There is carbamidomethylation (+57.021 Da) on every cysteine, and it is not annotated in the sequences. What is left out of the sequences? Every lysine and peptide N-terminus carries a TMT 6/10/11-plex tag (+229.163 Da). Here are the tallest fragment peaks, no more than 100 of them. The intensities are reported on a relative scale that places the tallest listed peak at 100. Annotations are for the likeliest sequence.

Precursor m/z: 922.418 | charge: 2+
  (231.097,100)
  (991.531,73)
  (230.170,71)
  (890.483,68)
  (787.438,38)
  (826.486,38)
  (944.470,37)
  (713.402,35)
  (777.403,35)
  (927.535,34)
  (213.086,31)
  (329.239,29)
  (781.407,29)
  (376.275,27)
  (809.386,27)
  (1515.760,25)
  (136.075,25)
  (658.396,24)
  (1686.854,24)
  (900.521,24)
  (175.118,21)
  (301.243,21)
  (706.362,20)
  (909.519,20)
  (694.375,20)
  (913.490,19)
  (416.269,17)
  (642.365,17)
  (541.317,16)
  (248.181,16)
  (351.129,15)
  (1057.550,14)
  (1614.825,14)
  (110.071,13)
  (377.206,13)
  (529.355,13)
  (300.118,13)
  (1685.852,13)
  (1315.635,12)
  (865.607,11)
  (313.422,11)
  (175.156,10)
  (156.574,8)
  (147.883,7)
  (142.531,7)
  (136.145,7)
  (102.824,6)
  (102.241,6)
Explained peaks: 231.097 = y2 +PD; 377.206 = b1 +M(ox); 706.362 = b4 +VET; 777.403 = b5 +A; 890.483 = b6 +L; 991.531 = b7 +T; 213.086 = y2-H2O; 541.317 = b3-CH4SO; 642.365 = b4-CH4SO; 713.402 = b5-CH4SO; 826.486 = b6-CH4SO; 927.535 = b7-CH4SO; 300.118 = PDS internal; 136.075 = imm. Y; 230.170 = intact tag
First choice: M(ox)VETALTPDSCYPD (90%)
Theoretical neutral mass: 1842.8219 Da; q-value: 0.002; From protein: Joining chain of multimeric IgA and IgM (AK6, A0ABI7X8W1); Residues: 214-227; Taxon: Felis catus

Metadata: In terms of species, the sample is from Felis catus. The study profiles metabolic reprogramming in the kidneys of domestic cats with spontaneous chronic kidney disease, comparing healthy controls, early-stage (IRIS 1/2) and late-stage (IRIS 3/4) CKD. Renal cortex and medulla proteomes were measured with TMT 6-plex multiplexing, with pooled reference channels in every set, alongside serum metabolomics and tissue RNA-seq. Protease: trypsin. Acquisition instrument: Orbitrap Fusion Lumos.